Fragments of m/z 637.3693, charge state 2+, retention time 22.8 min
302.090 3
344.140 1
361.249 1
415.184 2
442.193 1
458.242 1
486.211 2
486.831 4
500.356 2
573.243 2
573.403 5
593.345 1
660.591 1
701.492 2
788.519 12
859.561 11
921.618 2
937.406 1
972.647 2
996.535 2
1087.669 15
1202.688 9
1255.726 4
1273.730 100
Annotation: y3 (361.249); y5 (573.403); y6 (701.492); y7 (788.519); y8 (859.561); y9 (972.647); y9^2 (486.831); y10 (1087.669); y11 (1202.688); b4 (415.184); b5 (486.211); b6 (573.243); y11-17^2 (593.345); b10-18 (996.535); p (1273.730)
Proposed sequence: ADDLASKIVTLK
Assignment confidence: 99%
Mods: none
Cleavages seen: 8 of 11
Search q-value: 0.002
Neutral mass: 1272.724 Da
Order taken from the database: I8-V9, T10-K12

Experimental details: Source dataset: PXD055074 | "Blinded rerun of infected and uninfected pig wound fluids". Source organism: Sus scrofa domesticus. The sample: material: wound fluid from dressing; time: 24 hours post infection (day 1); extract: endogenous peptides (30 kDa filtrate). The enzyme used for digestion was trypsin. The mass spectrometer was timsTOF HT.